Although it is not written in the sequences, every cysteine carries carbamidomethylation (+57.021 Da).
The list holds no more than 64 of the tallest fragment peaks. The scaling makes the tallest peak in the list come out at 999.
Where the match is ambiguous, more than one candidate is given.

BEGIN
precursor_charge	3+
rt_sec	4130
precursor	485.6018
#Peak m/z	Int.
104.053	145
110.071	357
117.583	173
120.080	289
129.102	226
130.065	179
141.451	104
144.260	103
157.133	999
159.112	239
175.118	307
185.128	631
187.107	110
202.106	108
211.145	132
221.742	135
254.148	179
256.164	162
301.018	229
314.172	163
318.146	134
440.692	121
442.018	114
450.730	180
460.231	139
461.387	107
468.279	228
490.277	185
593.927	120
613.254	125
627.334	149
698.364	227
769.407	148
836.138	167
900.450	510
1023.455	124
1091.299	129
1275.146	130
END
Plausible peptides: {"LAALSVMAAHMALR": 0.99}
Formula: C63H111N19O16S2
Calculated mass: 1453.7898 Da
Explained intensity: 55%
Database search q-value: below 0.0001
Residues the ladder does not order: L1-A2, L4-V6, M11-L13
Matched peaks:
| m/z | ion |
|---|---|
| 104.053 | Imm-M |
| 110.071 | Imm-H |
| 157.133 | a2 |
| 159.112 | int(SV-CO) |
| 175.118 | y1 |
| 185.128 | b2 |
| 187.107 | int(SV) |
| 256.164 | b3 |
| 314.172 | y5(2+) |
| 318.146 | int(SVM) |
| 450.730 | y8(2+) |
| 490.277 | y4 |
| 627.334 | y5 |
| 769.407 | y7 |
| 900.450 | y8 |

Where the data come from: Origin (species): Nitrospira moscoviensis. Peptides were produced with trypsin as the protease. The mass spectrometer was Q Exactive.